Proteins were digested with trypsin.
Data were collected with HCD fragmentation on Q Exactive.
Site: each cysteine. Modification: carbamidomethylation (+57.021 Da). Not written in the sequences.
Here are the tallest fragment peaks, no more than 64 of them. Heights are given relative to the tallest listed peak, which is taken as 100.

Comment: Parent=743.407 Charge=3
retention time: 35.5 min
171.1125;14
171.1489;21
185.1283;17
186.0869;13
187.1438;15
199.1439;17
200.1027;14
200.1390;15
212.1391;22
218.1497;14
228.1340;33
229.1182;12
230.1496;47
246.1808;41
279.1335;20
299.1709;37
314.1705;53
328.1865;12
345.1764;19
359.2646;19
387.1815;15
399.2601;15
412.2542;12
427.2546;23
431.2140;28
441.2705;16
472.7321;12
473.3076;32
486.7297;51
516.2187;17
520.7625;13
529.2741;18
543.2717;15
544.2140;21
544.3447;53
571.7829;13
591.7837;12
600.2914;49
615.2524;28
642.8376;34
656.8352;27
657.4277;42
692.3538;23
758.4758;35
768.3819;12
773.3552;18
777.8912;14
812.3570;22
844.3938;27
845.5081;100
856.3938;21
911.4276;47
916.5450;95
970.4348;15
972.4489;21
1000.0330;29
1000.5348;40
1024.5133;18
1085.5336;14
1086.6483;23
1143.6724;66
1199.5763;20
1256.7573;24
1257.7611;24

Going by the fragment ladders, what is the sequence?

The precursor appears at m/z 743.407 with charge 3+; its neutral mass is 2227.199 Da.

y series read C-terminus first; origin at water plus a proton (19.018):
y2 246.1808: +227.1630 = a gap (could be K + V, in either order)
y3 359.2646: +113.0838 = L/I
y4 473.3076: +114.0430 = N
y5 544.3447: +71.0371 = A
y6 657.4277: +113.0830 = L/I
y7 758.4758: +101.0481 = T
y8 845.5081: +87.0323 = S
y9 916.5450: +71.0369 = A
y11 1086.6483: +170.1033 = a gap (could be A + V, or G + L/I, in either order)
y12 1143.6724: +57.0241 = G
y13 1256.7573: +113.0849 = L/I
Step from the final y ion to the whole peptide (MH+): 971.45 = an open gap

b series, N-terminal end first, starting from the mass of a proton (1.007):
b2 230.1496: +229.1423 = a gap (could be K + T, in either order)
b3 345.1764: +115.0268 = D
b 773.3552: +428.1788 = an open gap
b 844.3938: +71.0386 = A
b 972.4489: +128.0551 = Q
b 1085.5336: +113.0847 = L/I
b 1199.5763: +114.0427 = a gap consistent with N, or G + G

Given the precursor mass, the b ion at 1199.5763 and the y ion at 1086.6483 break bonds that are 57.01 apart: G
Given the precursor mass, the b ion at 1199.5763 and the y ion at 916.5450 break bonds that are 113.09 apart: L/I

Putting the steps together: (229.1423 Da)D(428.1788 Da)AQLGGLASTLANL(227.1630 Da). This is not a full sequence. Leu and Ile weigh the same, so both are written L.

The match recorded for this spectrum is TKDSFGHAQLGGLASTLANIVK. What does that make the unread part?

Gap 229.1423 -> TK (229.143)
Gap 428.1788 -> SFGH (428.181)
Gap 227.1630 -> VK (227.163)
Peptide mass: 2227.196 Da (calculated).

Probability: 99%
Fragment assignments: internal LG at 171.1125 | internal LA at 185.1283 | internal AN at 186.0869 | internal AQ at 200.1027 | internal NI-CO at 200.1390 | b2-H2O at 212.1391 | internal NI at 228.1340 | b2 at 230.1496 | y2 at 246.1808 | internal QLG at 299.1709 | b3 at 345.1764 | y3 at 359.2646 | b7++ at 387.1815 | internal LANI at 412.2542 | y4 at 473.3076 | b9++ at 486.7297 | b10++ at 543.2717 | y5 at 544.3447 | b11++ at 571.7829 | b12-NH3++ at 591.7837 | b12++ at 600.2914 | b13++ at 656.8352 | y6 at 657.4277 | b14++ at 692.3538 | y7 at 758.4758 | b7 at 773.3552 | b8 at 844.3938 | y8 at 845.5081 | y9 at 916.5450 | b9 at 972.4489 | y20++ at 1000.0330 | y20++ iso1 at 1000.5348 | b10 at 1085.5336 | y11 at 1086.6483 | y12 at 1143.6724 | b12 at 1199.5763 | y13 at 1256.7573 | y13 iso1 at 1257.7611